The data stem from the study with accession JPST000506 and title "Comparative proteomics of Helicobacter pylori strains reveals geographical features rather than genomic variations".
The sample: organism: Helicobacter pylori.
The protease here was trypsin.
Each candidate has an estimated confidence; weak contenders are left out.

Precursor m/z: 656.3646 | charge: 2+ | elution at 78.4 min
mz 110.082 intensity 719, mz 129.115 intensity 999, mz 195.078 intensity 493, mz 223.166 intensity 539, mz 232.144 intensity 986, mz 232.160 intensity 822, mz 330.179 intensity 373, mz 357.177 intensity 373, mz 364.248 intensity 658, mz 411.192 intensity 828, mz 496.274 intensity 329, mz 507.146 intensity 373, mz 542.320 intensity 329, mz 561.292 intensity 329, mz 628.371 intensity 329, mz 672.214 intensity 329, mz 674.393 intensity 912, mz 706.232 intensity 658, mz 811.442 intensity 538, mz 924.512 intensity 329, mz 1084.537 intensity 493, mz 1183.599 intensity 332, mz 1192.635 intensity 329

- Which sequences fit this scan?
  1. KVC[Carbamidomethyl]LHLITDGR	0.99

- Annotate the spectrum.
    232.144 y2
  561.292 y5
  674.393 y6
  811.442 y7
  924.512 y8
  1084.537 y9
  1183.599 y10

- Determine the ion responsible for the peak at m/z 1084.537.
  The m/z 1084.537 peak is y9, meaning the last 9 residues (CLHLITDGR), charge 1+.

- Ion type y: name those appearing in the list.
  y2, y5, y6, y7, y8, y9 and y10.